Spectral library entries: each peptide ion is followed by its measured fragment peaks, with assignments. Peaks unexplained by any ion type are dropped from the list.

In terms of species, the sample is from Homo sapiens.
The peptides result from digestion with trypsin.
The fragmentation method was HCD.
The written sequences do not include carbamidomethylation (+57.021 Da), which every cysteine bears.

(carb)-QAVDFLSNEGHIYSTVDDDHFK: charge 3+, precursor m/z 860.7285
101.071 10 imm. Q
110.071 12 imm. H
120.081 6 imm. F
136.076 6 imm. Y
144.077 28 a1
172.072 76 b1
215.103 5 int. VD
226.082 13 b2-NH3
235.108 4 int. DF-CO
243.109 100 b2
263.103 4 int. DF
285.135 3 int. HF
286.140 5 int. AVD
294.181 8 y2
314.182 8 a3
325.151 26 b3-NH3
342.177 15 b3
362.171 4 int. VDF
376.187 3 int. DFL
431.240 20 y3
433.208 3 int. AVDF
440.178 15 b4-NH3
457.204 16 b4
546.267 11 y4
587.246 4 b5-NH3
604.273 5 b5
661.295 11 y5
776.322 11 y6
875.391 6 y7
888.896 3 y15^2
923.409 2 y16-H2O^2
932.413 14 y16^2
976.437 7 y8
988.954 9 y17^2
1062.488 7 y18^2
1063.472 18 y9
1111.494 4 y19-NH3^2
1120.001 15 y19^2
1169.537 4 y20^2
1205.054 6 y21^2
1226.533 22 y10
1339.616 6 y11
1533.697 3 y13
ID confidence: almost certain